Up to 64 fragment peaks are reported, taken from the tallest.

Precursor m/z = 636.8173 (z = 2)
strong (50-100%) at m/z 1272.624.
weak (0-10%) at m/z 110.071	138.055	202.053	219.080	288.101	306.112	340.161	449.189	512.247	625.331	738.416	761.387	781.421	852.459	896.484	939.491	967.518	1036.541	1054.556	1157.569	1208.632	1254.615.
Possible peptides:
1. AM(ox)SAGTLLTAHSP (99%)
Mods: oxidation on M2
Theoretical neutral mass: 1271.6180 Da
Share of listed intensity explained: 84%
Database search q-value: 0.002
Protein match: Myelin-associated neurite-outgrowth inhibitor (FAM168B, A1KXE4)
Organism: Homo sapiens
Precursor neutral mass: 1271.620 Da
Residues whose order the peaks leave open: A1-M2, G5-T6, T9-A10, H11-S12
Interpreted peaks:
ion	m/z
imm. H	110.071
b2	219.080
b3-18	288.101
b3	306.112
y3	340.161
y5	512.247
y6	625.331
y7	738.416
b8	761.387
y9	896.484
y10	967.518
y11-18	1036.541
y11	1054.556
b12	1157.569
parent	1272.624

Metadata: Sampled organism(s): Homo sapiens. Recorded for this sample: run type: fraction series; strain: SK-N-MC expressing HLA-A*02:01; material: cells; health: Ewing sarcoma; treatment: untreated; extract: HLA class I peptides (bb7.2 immunoprecipitation); fraction: 10. Take into account that no protease digestion was applied to these peptides. Acquisition instrument: Orbitrap Fusion.